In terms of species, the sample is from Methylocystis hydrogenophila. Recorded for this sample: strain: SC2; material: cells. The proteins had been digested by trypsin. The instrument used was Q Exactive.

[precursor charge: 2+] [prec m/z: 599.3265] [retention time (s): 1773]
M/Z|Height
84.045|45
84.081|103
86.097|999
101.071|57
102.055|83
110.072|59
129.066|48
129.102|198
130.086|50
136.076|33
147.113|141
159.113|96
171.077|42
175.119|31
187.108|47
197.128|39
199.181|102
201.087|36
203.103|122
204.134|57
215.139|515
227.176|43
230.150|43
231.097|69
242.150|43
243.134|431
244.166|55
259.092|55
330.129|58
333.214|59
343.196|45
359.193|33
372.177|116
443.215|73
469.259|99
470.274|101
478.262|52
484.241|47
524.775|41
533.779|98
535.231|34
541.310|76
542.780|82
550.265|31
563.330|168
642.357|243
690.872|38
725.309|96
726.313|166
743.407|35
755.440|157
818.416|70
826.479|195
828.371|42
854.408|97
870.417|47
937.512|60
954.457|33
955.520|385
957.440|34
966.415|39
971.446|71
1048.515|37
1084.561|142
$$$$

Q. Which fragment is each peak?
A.
147.113 → y1 +K
333.214 → y3 +SV
470.274 → y4 +H
541.310 → y5 +A
642.357 → y6 +T
755.440 → y7 +L
826.479 → y8 +A
955.520 → y9 +E
478.262 → y9++
1084.561 → y10 +E
542.780 → y10++
243.134 → b2 +IE
372.177 → b3 +E
443.215 → b4 +A
129.102 → y1-H2O
130.086 → y1-NH3
937.512 → y9-H2O
469.259 → y9-H2O++
533.779 → y10-H2O++
215.139 → a2
159.113 → int. SV-CO
187.108 → int. SV
201.087 → int. EA
231.097 → int. EE-CO
259.092 → int. EE
330.129 → int. EEA
84.045 → E-H2O immonium
84.081 → K-NH3 immonium
86.097 → L/I immonium
102.055 → E immonium
110.072 → H immonium

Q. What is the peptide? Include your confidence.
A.
* IEEALTAHSVK - 0.99